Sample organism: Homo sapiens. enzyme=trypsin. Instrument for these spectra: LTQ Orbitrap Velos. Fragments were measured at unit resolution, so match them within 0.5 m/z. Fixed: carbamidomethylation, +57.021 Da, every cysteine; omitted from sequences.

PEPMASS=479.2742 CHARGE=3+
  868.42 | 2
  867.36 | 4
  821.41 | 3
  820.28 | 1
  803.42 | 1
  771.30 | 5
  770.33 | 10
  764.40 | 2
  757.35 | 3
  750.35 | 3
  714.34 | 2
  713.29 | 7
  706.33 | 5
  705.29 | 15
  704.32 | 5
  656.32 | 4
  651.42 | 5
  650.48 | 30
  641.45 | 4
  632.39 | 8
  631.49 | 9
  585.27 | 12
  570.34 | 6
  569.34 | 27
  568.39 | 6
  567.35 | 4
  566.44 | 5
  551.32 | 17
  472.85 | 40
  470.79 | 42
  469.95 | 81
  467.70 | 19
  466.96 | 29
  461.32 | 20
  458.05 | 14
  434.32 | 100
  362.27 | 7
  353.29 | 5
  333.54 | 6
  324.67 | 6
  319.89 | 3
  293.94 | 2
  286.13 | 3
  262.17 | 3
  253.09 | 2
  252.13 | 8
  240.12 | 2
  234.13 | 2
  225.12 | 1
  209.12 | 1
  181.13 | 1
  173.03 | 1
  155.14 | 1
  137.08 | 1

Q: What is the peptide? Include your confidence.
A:
1. K[+8.0142]GK[+8.0142]PAAPGGAGNTGTK[+8.0142]	99%

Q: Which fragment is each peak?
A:
585.27	y6
656.32	y7 +A
713.29	y8 +G
770.33	y9 +G
867.36	y10 +P
434.32	y10 2+
469.95	y11 2+ +A
650.48	y15 2+
569.34	b6
362.27	b8 2+ +PG
551.32	b6-H2O
705.29	b8-H2O
570.34	b6 M+1
706.33	b8-H2O M+1
714.34	y8 M+1
771.30	y9 M+1
868.42	y10 M+1

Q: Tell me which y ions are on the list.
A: y6, y7, y8, y9, y10, y11 and y15.

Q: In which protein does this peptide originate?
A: Cytoskeleton-associated protein 5 (CKAP5, Q14008), residues 557 to 572.

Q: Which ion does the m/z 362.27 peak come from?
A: The identity of the m/z 362.27 peak is b8 2+: the first 8 residues (KGKPAAPG), charge 2+.

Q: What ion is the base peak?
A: m/z 434.32 is identified as y10 2+, representing the last 10 residues (PGGAGNTGTK), charge 2+.